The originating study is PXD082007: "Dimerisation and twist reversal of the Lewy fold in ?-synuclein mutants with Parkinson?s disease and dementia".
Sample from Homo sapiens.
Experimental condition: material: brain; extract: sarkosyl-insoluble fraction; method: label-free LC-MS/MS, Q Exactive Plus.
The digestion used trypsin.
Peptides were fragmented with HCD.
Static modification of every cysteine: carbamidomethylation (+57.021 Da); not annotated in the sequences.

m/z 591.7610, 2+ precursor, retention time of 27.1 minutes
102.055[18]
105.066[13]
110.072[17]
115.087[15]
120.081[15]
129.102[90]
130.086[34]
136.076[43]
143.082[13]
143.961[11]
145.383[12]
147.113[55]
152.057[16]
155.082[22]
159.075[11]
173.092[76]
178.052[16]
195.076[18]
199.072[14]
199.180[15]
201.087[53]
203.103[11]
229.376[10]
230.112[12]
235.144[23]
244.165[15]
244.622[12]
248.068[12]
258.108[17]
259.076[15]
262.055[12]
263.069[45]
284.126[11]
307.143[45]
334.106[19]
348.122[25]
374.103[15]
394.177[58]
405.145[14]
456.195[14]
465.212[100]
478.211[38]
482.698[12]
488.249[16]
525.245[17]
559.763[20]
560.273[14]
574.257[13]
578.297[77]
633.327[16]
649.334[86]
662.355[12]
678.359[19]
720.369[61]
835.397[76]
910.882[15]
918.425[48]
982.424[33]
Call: AEM[Oxidation]DAAIASCK
Match confidence: 0.99
Modified residues: oxidation on M3
Chemical formula: C46H79N13O19S2
Calculated mass: 1181.5057 Da
Precursor mass error: +1.5 ppm
Intensity explained: 65%
Bond coverage: 9 of 10
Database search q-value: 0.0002
Organism: Homo sapiens
Peaks accounted for: {"147.11": "y1", "307.14": "y2", "394.18": "y3", "465.21": "y4", "578.30": "y5", "649.33": "y6", "720.37": "y7", "835.40": "y8", "982.42": "y9", "201.09": "b2", "348.12": "b3", "129.10": "y1-H2O", "130.09": "y1-NH3", "284.13": "b3-CH4SO", "173.09": "a2", "559.76": "precursor-CH4SO²⁺", "115.09": "int. AA-CO", "143.08": "int. AA", "159.08": "int. AS", "248.07": "int. SC", "258.11": "int. DAA", "263.07": "int. M[Oxidation]D", "334.11": "int. M[Oxidation]DA", "405.15": "int. M[Oxidation]DAA", "102.06": "immonium E"}